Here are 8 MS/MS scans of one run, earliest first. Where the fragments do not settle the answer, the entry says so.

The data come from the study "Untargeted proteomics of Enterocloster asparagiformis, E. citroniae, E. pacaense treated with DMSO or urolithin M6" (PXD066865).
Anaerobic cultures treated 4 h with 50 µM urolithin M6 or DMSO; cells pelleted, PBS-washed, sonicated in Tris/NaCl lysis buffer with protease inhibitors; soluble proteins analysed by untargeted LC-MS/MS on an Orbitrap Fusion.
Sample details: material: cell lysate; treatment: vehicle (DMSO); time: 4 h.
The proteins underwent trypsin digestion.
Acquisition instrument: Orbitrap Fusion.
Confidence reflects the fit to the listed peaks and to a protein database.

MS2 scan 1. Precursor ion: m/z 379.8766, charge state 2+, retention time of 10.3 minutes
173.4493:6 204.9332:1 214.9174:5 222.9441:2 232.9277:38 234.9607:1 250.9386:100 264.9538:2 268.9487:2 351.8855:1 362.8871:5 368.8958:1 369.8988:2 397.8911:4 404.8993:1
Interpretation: no confident match
Neutral mass: 757.739 Da

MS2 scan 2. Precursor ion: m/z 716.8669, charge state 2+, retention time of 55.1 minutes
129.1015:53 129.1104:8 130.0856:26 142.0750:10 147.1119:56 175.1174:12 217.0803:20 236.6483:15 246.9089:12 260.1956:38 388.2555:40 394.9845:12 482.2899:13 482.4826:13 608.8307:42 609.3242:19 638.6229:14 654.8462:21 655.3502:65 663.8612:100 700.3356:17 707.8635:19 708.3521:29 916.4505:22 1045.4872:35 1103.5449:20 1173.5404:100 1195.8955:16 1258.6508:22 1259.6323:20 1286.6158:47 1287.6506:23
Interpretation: SELTERAEEGAIK (strong, 85%)
Modifications: none; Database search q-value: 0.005; Neutral mass: 1431.719 Da
Peaks accounted for:
* 129.1015 = y1-H2O+
* 130.0856 = y1-NH3+
* 147.1119 = y1+
* 217.0803 = b2+
* 260.1956 = y2+
* 388.2555 = y4+
* 608.8307 = y11++
* 707.8635 = p-H2O++
* 708.3521 = p-NH3++
* 916.4505 = b8+
* 1045.4872 = b9+
* 1173.5404 = b11+
* 1286.6158 = b12+

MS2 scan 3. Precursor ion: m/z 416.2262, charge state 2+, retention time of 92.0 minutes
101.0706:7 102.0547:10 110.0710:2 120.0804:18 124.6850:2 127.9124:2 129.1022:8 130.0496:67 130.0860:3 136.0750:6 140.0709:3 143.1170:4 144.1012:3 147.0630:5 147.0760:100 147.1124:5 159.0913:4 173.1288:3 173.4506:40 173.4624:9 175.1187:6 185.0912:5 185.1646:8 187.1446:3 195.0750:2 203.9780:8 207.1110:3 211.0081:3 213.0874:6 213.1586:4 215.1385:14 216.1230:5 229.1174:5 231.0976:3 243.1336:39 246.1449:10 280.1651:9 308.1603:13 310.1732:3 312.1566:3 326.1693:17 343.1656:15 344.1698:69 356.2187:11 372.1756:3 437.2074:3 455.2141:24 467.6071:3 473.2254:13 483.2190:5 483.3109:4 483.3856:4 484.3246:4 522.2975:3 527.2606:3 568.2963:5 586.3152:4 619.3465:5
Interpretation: ETLELVQ (weak, 45%)
Neutral mass: 830.438 Da
Peaks accounted for:
* 101.0706 = Q immonium
* 102.0547 = a1+
* 130.0496 = y1-NH3+
* 147.0760 = y1+
* 185.1646 = internal LV-CO
* 187.1446 = internal TL-CO
* 213.0874 = b2-H2O+
* 213.1586 = internal LV
* 215.1385 = internal TL
* 229.1174 = y2-NH3+
* 231.0976 = b2+
* 243.1336 = internal LE
* 246.1449 = y2+
* 326.1693 = b3-H2O+
* 356.2187 = internal LEL
* 455.2141 = b4-H2O+
* 473.2254 = b4+
* 568.2963 = b5-H2O+
* 586.3152 = b5+

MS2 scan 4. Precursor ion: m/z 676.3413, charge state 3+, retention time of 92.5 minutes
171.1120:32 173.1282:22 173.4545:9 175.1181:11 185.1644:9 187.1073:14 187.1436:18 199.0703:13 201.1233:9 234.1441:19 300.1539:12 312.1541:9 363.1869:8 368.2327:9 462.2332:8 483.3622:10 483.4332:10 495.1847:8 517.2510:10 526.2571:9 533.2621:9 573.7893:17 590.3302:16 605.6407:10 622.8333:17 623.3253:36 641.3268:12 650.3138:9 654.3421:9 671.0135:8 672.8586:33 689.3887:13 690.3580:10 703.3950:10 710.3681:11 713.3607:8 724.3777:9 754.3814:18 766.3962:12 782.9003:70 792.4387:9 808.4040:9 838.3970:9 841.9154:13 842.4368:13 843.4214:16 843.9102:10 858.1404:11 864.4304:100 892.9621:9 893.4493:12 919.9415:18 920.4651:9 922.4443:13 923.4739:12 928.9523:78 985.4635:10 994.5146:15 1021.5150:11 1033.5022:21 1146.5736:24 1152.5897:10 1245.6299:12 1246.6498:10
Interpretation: GIEYGYVVLGNREVDESK (strong, 95%)
Modifications: none; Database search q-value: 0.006; Neutral mass: 2026.002 Da
Peaks accounted for:
* 171.1120 = b2+
* 234.1441 = y2+
* 300.1539 = b3+
* 363.1869 = y3+
* 517.2510 = y9++
* 573.7893 = y10++
* 623.3253 = y11++
* 672.8586 = y12++
* 754.3814 = y13++
* 766.3962 = b14-H2O++
* 782.9003 = y14++
* 864.4304 = y15++
* 919.9415 = y16-H2O++
* 928.9523 = y16++
* 994.5146 = b9+
* 1146.5736 = y10+
* 1245.6299 = y11+

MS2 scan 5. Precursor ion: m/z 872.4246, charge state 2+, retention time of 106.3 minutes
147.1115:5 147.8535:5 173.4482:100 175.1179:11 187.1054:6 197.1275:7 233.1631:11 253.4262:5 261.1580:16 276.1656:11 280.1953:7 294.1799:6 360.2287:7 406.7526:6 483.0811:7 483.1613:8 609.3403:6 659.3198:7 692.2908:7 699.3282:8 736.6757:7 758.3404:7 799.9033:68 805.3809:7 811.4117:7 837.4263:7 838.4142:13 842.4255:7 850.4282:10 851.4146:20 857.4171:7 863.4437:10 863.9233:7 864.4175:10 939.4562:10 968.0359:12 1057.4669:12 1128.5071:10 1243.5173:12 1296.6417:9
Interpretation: none found
Neutral mass: 1742.835 Da

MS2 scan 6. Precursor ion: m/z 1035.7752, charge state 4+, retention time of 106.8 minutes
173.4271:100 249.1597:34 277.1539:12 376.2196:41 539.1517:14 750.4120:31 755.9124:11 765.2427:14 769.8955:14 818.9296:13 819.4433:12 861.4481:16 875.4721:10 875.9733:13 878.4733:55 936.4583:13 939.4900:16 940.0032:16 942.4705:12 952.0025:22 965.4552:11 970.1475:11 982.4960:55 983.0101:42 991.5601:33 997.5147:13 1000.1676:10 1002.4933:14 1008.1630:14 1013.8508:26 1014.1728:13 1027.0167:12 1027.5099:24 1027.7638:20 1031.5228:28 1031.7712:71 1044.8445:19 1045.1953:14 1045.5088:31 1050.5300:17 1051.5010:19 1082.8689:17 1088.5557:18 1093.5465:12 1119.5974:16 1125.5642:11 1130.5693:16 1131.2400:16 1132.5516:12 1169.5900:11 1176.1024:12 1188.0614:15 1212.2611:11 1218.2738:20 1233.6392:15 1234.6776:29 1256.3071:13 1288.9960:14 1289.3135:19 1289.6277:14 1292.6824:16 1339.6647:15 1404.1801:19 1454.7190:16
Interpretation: none found
Neutral mass: 4139.072 Da

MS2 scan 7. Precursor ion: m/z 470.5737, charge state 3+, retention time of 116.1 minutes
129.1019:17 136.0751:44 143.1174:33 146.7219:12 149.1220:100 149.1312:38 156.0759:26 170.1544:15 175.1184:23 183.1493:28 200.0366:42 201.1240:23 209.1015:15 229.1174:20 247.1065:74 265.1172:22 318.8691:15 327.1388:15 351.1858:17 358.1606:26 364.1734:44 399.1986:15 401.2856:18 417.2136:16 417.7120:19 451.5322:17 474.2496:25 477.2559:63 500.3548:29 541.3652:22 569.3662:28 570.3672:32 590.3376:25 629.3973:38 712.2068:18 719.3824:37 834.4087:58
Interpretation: EYGLIDEIIAHH (very strong, 99%)
Modifications: none; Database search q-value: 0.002; Protein: ATP-dependent Clp protease proteolytic subunit (clpP, A0ABV1DGD0); Neutral mass: 1408.699 Da
Peaks accounted for:
* 136.0751 = Y immonium
* 156.0759 = y1+
* 265.1172 = a2+
* 351.1858 = y6-H2O++
* 358.1606 = internal IDE
* 364.1734 = y3+
* 417.7120 = y7++
* 474.2496 = y8++
* 477.2559 = y4+
* 590.3376 = y5+
* 719.3824 = y6+
* 834.4087 = y7+

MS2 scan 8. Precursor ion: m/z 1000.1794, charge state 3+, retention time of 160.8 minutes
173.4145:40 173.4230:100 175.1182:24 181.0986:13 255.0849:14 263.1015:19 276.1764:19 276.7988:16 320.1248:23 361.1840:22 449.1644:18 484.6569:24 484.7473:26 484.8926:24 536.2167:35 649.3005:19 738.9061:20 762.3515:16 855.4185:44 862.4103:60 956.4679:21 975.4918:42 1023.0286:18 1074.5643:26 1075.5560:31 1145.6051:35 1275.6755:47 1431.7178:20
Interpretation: unknown
Neutral mass: 2997.516 Da